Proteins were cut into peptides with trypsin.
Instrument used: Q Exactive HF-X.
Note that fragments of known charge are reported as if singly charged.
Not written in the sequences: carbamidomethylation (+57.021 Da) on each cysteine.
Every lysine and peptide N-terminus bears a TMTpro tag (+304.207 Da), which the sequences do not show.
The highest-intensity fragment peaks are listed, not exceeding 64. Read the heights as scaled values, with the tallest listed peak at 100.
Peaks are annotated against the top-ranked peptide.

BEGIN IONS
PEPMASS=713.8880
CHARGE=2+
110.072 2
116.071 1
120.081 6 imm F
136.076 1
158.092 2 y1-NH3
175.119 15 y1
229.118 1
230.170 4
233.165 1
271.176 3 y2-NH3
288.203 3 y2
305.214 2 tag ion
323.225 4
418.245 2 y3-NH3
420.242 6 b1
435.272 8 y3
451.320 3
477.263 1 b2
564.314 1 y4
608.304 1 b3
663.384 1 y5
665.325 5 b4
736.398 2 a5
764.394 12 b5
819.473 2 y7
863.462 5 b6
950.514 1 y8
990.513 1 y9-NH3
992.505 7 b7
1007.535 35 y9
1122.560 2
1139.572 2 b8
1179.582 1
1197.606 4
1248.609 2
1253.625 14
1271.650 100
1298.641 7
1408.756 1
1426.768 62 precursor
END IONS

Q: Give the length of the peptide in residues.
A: The peptide is 10 residues long.

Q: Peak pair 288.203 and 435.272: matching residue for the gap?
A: The residue mass of phenylalanine (F) is 147.068, which matches the gap of 147.069.

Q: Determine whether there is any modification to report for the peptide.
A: Negative.

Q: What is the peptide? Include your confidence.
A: DGMGVVEFLR
Chance of being right: 99%
Runners-up: -

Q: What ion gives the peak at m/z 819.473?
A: m/z 819.473 corresponds to y7, i.e. the last 7 residues (GVVEFLR), charge 1+.

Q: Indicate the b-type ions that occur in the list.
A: b1, b2, b3, b4, b5, b6, b7 and b8.

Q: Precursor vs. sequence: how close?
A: The theoretical m/z is 713.8878, which gives an error of +0.3 ppm.

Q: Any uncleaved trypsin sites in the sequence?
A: No missed cleavages.